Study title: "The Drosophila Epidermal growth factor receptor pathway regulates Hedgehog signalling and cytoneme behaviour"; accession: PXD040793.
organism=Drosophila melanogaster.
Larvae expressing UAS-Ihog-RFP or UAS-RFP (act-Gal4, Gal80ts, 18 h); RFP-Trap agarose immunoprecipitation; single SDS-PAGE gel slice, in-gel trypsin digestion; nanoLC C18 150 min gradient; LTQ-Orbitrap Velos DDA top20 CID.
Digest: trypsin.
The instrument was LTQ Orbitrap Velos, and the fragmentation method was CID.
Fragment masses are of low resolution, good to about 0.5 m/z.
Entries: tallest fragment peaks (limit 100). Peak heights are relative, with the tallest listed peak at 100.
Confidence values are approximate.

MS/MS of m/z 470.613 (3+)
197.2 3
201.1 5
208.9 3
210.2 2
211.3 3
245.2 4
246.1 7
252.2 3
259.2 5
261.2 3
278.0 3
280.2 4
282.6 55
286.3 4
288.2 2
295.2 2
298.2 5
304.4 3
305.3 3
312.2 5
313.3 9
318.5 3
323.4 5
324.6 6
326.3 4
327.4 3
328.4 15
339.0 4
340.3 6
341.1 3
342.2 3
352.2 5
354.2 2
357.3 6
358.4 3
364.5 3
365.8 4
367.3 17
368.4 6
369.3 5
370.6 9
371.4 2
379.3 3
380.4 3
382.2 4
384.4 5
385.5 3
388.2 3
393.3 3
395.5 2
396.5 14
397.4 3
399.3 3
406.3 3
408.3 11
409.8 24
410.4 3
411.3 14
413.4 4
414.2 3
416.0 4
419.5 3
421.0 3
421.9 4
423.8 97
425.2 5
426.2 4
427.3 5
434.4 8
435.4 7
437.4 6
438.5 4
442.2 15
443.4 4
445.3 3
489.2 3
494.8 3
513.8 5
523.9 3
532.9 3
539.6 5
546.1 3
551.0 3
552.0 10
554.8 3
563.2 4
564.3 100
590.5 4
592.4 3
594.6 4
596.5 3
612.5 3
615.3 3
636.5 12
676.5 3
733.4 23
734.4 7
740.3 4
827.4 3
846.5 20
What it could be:
  VRPLPIGIPYER (confidence 50%)
Measured neutral mass: 1408.817 Da
Explained peaks: 564.3 y4+, 733.4 b7+, 367.3 b7++, 846.5 b8+, 423.8 b8++, 282.6 b5++ or y4++